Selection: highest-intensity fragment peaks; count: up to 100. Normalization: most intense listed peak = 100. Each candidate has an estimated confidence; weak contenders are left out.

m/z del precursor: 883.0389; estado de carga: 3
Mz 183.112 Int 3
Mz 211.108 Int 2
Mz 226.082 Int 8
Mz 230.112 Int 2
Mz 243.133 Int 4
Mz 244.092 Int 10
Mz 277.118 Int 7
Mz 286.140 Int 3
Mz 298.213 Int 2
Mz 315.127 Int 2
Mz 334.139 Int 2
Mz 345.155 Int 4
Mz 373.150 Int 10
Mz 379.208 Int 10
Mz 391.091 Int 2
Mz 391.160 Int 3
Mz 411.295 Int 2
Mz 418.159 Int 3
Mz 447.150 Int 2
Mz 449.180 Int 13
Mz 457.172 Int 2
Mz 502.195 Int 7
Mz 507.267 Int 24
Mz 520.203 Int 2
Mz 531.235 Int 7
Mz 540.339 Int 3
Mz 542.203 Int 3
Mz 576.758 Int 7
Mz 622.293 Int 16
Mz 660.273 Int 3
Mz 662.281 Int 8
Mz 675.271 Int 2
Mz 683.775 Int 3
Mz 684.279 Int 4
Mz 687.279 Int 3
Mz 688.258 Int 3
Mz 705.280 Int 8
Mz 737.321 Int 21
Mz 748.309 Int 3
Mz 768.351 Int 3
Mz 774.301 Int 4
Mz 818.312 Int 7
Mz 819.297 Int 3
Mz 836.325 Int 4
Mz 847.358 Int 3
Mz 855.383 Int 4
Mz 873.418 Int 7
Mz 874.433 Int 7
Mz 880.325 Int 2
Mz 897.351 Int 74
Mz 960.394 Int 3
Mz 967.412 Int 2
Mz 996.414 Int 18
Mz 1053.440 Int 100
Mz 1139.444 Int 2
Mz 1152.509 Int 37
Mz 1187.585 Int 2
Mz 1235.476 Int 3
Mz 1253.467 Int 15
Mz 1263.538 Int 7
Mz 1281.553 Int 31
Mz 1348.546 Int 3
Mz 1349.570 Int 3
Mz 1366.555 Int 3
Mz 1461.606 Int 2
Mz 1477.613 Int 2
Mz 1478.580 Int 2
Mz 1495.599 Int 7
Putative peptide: ENFEGQMTSDNIEVGVC(cam)DDQGFR
Chance of being right: 0.99
Modified residues: carbamidomethylation on C17
Molecular formula: C108H163N31O43S2
Matched intensity: 83%
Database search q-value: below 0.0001
From protein: Proteasome subunit alpha type (NEZAVI_LOCUS1730, A0A9P0GY79)
Location: 197-219
Organism: Nezara viridula
Order not shown by the fragments: E1-N2, G5-Q6, T8-N11, G21-R23
Ions assigned: 226.082 [b2-H2O], 243.133 [internal IE], 244.092 [b2], 277.118 [internal FE], 286.140 [internal EVG], 315.127 [internal EGQ], 334.139 [internal FEG], 373.150 [b3-H2O], 379.208 [y3], 391.091 [internal C(cam)DD], 391.160 [b3], 418.159 [internal TSDN], 449.180 [y7^2], 502.195 [b4-H2O], 507.267 [y4], 520.203 [b4], 576.758 [y10^2], 622.293 [y5], 687.279 [b6-H2O], 688.258 [b6-NH3], 705.280 [b6], 737.321 [y6], 818.312 [b7-H2O], 819.297 [b7-NH3], 836.325 [b7], 847.358 [y15-NH3^2], 880.325 [y7-NH3], 897.351 [y7], 996.414 [y8], 1053.440 [y9], 1152.509 [y10], 1253.467 [b11], 1263.538 [y11-H2O], 1281.553 [y11], 1348.546 [b12-H2O], 1366.555 [b12], 1478.580 [b13-NH3], 1495.599 [b13]

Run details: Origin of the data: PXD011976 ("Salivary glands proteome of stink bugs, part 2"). The sample comes from Nezara viridula. For digestion, trypsin was used. Instrument = Q Exactive Plus.